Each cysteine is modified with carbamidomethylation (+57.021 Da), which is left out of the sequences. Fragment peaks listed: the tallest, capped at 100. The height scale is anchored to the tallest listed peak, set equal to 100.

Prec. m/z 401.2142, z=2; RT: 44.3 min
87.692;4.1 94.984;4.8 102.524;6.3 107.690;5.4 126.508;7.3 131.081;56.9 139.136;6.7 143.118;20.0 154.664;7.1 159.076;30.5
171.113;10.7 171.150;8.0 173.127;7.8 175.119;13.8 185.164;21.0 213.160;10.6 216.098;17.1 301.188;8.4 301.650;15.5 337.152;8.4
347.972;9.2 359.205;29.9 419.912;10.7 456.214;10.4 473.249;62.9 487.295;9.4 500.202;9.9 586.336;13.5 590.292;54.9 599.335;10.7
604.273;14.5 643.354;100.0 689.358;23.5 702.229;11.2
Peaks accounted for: 131.081 (a2), 143.118 (internal GI-CO), 159.076 (b2), 171.113 (internal GI), 175.119 (y1), 216.098 (b3), 359.205 (y3), 456.214 (y4-NH3), 473.249 (y4), 586.336 (y5), 643.354 (y6)
First choice: SAGINPSR (99%)
PTMs: none; Backbone bonds with an ion: 5 of 7; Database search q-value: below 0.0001; From protein: Leucine-binding protein domain-containing protein (FEAC_01550, A0A0D8FY18); Measured neutral mass: 800.414 Da

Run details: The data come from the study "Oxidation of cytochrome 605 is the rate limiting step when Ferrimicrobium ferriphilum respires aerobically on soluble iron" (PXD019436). The sample was sourced from Ferrimicrobium acidiphilum DSM 19497. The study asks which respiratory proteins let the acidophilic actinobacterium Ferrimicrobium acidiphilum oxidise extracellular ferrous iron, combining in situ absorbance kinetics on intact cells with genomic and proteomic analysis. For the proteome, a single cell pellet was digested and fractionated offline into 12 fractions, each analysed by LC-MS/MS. The protease here was trypsin. Fragment spectra were generated by HCD and measured on Orbitrap Fusion.